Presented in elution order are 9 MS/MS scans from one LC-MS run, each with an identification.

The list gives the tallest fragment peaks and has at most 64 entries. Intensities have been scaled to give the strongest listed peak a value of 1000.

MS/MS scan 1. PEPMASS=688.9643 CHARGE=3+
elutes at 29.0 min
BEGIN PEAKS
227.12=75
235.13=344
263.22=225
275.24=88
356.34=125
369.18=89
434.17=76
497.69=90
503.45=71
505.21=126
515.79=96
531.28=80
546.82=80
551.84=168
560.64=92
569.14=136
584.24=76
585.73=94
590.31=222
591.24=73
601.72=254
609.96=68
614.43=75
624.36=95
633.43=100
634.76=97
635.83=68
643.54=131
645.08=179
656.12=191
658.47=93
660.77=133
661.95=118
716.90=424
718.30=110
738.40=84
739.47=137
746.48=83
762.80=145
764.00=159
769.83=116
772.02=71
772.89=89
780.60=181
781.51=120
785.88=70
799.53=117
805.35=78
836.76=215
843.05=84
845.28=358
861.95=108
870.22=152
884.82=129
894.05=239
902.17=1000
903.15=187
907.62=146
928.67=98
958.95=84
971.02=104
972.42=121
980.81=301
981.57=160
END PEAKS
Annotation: 902.17: y_15^2+, 716.90: y_12^2+, 845.28: y_14^2+, 235.13: a_2, 263.22: b_2, 590.31: y_5, 643.54: y_11^2+, 505.21: b_4, 633.43: b_5, 585.73: y_10^2+, 275.24: y_2, 738.40: b_12^2+, 805.35: y_7, 591.24: y_5 isotope, 503.45: y_4, 772.02: y_13-H2O^2+
First choice: DFNQQM(ox)DSYDNTSVEKK, probability 99%

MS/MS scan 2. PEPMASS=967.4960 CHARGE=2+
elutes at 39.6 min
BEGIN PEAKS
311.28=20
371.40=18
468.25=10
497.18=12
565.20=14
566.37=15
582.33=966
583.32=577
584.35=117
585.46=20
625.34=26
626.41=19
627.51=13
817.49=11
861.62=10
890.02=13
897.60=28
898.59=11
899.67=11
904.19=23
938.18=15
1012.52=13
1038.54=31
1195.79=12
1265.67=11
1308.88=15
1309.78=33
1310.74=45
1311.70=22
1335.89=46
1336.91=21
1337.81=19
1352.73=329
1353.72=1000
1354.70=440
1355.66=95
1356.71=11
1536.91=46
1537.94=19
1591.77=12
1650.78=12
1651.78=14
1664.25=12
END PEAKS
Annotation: 582.33: y_5, 1352.73: b_11, 1335.89: b_11-NH3, 1309.78: y_11, 897.60: y_8, 625.34: b_5, 1336.91: b_11-NH3 isotope, 898.59: y_8 isotope
First choice: KRNPEPWETVDPNVPR, probability 90%

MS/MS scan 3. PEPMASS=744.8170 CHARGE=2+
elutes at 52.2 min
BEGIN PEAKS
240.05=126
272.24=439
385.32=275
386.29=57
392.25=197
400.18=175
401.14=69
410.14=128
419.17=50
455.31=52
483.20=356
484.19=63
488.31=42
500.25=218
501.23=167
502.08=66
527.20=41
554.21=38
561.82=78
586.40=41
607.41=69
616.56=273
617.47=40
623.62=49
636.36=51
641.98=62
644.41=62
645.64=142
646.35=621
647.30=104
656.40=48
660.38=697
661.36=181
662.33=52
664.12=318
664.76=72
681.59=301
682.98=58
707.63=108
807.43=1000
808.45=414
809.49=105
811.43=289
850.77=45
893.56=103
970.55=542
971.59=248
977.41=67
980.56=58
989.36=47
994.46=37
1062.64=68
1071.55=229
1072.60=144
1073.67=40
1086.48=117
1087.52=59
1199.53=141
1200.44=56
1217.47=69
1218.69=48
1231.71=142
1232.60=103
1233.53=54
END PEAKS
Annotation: 807.43: y_6, 660.38: y_5, 970.55: y_7, 272.24: y_2, 808.45: y_6 isotope, 811.43: b_6-H2O, 385.32: y_3, 616.56: y_9^2+, 971.59: y_7 isotope, 1071.55: y_8, 500.25: y_4, 661.36: y_5 isotope, 400.18: b_3-H2O, 1072.60: y_8 isotope, 1231.71: y_9, 1199.53: b_9-H2O, 240.05: b_2-H2O, 1086.48: b_8-H2O, 1232.60: y_9 isotope, 1217.47: b_9, 386.29: y_3 isotope, 989.36: b_7
First choice: EQC(cam)TYFC(cam)DLPR, probability 99%

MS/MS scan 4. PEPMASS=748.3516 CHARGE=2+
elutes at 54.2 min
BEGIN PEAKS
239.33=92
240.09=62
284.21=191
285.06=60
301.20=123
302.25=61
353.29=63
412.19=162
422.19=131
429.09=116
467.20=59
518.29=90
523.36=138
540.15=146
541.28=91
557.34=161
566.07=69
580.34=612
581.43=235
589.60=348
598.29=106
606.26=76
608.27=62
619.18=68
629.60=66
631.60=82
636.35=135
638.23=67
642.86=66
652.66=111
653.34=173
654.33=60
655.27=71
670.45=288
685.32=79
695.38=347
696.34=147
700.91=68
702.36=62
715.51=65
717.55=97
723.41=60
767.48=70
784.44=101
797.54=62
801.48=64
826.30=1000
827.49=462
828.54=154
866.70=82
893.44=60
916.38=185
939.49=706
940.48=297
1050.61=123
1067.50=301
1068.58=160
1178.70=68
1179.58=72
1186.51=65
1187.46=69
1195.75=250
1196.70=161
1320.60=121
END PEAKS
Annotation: 826.30: y_8, 939.49: y_9, 580.34: y_6, 827.49: y_8 isotope, 589.60: y_11-H2O^2+, 695.38: y_7, 1067.50: y_10, 940.48: y_9 isotope, 670.45: b_5, 1195.75: y_11, 581.43: y_6 isotope, 284.21: b_2-NH3, 916.38: b_7, 653.34: b_5-NH3, 412.19: b_3-NH3, 557.34: b_4, 1196.70: y_11 isotope, 1068.58: y_10 isotope, 696.34: y_7 isotope, 540.15: b_4-NH3, 523.36: y_5, 422.19: y_4, 301.20: b_2, 1050.61: y_10-NH3, 429.09: b_3, 598.29: y_11^2+, 784.44: b_6-NH3, 655.27: y_12^2+, 1178.70: y_11-NH3, 801.48: b_6, 654.33: b_5-NH3 isotope
First choice: WNQQIMDGTFAGK, probability 99%

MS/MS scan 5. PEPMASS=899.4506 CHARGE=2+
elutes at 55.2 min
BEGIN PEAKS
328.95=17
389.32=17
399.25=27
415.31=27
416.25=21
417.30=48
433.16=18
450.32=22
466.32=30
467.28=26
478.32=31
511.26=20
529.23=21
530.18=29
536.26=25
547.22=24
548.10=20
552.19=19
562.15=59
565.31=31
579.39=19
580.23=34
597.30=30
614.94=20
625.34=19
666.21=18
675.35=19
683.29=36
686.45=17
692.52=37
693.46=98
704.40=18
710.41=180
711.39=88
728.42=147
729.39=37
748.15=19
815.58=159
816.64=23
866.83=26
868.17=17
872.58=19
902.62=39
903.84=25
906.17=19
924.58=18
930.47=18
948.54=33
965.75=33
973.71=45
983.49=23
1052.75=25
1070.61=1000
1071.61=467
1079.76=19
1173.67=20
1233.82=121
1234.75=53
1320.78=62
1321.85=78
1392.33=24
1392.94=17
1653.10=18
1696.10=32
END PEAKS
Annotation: 1070.61: y_10, 1071.61: y_10 isotope, 710.41: b_6-H2O, 815.58: y_7, 728.42: b_6, 1233.82: y_11, 1320.78: y_12, 1234.75: y_11 isotope, 973.71: y_9, 902.62: y_8, 729.39: b_6 isotope, 565.31: b_5, 478.32: b_4, 547.22: b_5-H2O, 983.49: b_9, 816.64: y_7 isotope, 450.32: a_4, 389.32: y_3
First choice: ISNYSYPASPESIELK, probability 90%

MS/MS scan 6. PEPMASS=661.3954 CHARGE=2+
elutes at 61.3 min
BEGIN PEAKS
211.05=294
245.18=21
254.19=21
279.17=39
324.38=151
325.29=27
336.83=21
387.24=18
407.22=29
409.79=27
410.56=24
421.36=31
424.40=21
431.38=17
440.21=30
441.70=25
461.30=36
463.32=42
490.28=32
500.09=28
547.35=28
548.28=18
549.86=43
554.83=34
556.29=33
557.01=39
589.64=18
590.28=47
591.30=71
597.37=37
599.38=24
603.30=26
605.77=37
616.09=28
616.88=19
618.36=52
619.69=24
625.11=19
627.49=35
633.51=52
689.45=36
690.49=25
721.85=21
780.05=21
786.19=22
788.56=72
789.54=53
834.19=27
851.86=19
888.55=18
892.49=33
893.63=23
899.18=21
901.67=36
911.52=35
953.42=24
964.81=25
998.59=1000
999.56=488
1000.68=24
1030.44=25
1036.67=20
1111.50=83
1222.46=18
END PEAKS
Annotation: 998.59: y_8, 999.56: y_8 isotope, 211.05: b_2, 324.38: b_3, 1111.50: y_9, 421.36: b_4
First choice: LPIPEQLRDLK, probability 90%

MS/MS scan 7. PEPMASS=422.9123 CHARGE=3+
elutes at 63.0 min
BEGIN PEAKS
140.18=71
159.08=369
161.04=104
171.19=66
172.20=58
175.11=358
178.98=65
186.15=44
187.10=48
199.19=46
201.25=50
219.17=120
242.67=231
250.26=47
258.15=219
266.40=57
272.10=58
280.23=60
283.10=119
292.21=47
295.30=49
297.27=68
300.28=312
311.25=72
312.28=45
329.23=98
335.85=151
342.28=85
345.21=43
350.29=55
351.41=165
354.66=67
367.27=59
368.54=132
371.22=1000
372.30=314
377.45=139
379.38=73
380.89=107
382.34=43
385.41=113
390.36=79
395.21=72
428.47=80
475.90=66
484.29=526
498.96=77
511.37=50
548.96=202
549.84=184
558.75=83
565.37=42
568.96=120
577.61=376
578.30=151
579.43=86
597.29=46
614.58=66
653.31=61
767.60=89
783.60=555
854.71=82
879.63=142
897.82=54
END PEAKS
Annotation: 371.22: b_3, 783.60: y_6, 484.29: b_4, 372.30: b_3 isotope, 242.67: b_4^2+, 351.41: y_3, 335.85: y_5^2+, 380.89: b_6^2+, 342.28: y_8^3+, 597.29: b_5
First choice: ELQILYRGFK, probability 98%

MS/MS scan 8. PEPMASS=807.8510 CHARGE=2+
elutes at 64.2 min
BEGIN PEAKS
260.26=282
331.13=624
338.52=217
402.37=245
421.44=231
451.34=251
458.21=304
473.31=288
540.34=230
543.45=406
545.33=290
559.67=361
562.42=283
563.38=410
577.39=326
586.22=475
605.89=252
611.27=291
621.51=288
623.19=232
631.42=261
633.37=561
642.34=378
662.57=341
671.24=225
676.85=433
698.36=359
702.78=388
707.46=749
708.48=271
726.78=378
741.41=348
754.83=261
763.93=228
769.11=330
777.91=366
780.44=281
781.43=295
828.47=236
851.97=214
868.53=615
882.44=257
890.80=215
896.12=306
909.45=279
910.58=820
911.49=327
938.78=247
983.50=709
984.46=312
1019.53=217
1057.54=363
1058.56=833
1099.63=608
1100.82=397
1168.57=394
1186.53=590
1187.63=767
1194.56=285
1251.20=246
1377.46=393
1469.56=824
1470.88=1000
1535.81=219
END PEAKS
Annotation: 331.13: b_2 or y_3, 633.37: y_6, 545.33: y_5-NH3, 562.42: y_5, 260.26: y_2, 780.44: y_7, 909.45: y_8, 402.37: y_4
First choice: (ac)-C(cam)QVEFEM(ox)AC(cam)AAIK, probability 90%

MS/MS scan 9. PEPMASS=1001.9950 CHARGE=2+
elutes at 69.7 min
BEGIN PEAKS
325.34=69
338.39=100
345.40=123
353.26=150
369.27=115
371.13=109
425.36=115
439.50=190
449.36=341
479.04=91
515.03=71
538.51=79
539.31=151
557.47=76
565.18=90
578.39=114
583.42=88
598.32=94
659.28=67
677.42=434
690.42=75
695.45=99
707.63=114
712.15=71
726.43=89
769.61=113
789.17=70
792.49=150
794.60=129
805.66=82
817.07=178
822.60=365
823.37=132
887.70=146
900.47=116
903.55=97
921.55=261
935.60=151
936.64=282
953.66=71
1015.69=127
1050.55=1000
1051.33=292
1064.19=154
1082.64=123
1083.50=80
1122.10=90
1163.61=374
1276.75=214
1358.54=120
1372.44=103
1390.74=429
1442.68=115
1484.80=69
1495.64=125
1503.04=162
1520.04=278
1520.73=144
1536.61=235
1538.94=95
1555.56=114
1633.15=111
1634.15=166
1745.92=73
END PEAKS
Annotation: 1050.55: y_9, 677.42: y_6, 1390.74: y_12, 1163.61: y_10, 822.60: b_7-H2O, 449.36: y_4, 936.64: b_8-NH3, 921.55: y_8, 1276.75: y_11, 817.07: y_14^2+, 935.60: b_8-H2O, 353.26: b_3-H2O, 792.49: y_7, 1082.64: b_9, 903.55: y_8-H2O, 1083.50: b_9 isotope, 1745.92: y_15, 953.66: b_8
First choice: EQLIENLIEEDEVSQSK, probability 99%

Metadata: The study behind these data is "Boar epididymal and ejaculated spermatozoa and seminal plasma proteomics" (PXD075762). Sample origin: Sus scrofa domesticus. The study characterises the proteomes of boar epididymal spermatozoa, ejaculated spermatozoa and seminal plasma to identify seminal plasma proteins bound to ejaculated sperm. Pooled samples from several boars were separated by SDS-PAGE into 20 gel bands each, and each band was analysed by nanoLC-MS/MS, in technical triplicate for the sperm samples. Digested with trypsin. These are CID spectra acquired on LTQ Orbitrap Velos. Low-resolution MS/MS; allow 0.5 m/z on fragment masses.